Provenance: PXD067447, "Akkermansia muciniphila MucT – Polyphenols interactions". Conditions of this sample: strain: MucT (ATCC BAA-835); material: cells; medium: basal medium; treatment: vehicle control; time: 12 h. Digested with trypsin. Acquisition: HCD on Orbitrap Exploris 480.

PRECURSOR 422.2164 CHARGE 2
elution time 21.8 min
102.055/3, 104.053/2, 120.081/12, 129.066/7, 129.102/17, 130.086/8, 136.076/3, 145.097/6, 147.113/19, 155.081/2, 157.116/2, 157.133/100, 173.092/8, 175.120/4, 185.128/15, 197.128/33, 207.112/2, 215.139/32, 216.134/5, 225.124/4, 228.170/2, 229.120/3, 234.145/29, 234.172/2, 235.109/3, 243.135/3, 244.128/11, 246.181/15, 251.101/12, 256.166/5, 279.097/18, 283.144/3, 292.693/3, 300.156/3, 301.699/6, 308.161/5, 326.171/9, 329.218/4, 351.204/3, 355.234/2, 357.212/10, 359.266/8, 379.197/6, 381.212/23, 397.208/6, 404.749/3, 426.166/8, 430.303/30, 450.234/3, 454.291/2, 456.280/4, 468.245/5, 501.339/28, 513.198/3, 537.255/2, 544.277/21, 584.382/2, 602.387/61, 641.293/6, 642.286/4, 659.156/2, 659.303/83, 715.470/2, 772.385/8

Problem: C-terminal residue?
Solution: K = lysine.

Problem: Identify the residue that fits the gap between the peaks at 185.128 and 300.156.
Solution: Gap of 115.028 observed, consistent with residue mass 115.027 for aspartate (D).

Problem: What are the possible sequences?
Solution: AIDYFSK 99%

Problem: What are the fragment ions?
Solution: [(147.113, "y1"), (234.145, "y2"), (381.212, "y3"), (544.277, "y4"), (659.303, "y5"), (772.385, "y6"), (185.128, "b2"), (300.156, "b3"), (129.102, "y1-H2O"), (130.086, "y1-NH3"), (216.134, "y2-H2O"), (641.293, "y5-H2O"), (157.133, "a2"), (207.112, "internal FS-CO"), (229.120, "internal ID"), (235.109, "internal FS"), (251.101, "internal DY-CO"), (279.097, "internal DY"), (426.166, "internal DYF"), (513.198, "internal DYFS"), (120.081, "imm F"), (136.076, "imm Y")]

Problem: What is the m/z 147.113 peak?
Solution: m/z 147.113 = y1; the last residue (K), charge 1+.

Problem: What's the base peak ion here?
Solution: m/z 157.133 is assigned as a2, that is, the first 2 residues (AI), charge 1+, minus CO.

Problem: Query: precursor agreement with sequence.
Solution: A theoretical m/z of 422.2160 puts the error at +1.0 ppm.

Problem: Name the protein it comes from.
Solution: TPR repeat-containing protein (Amuc_1776, B2UMN8), residues 596 to 602.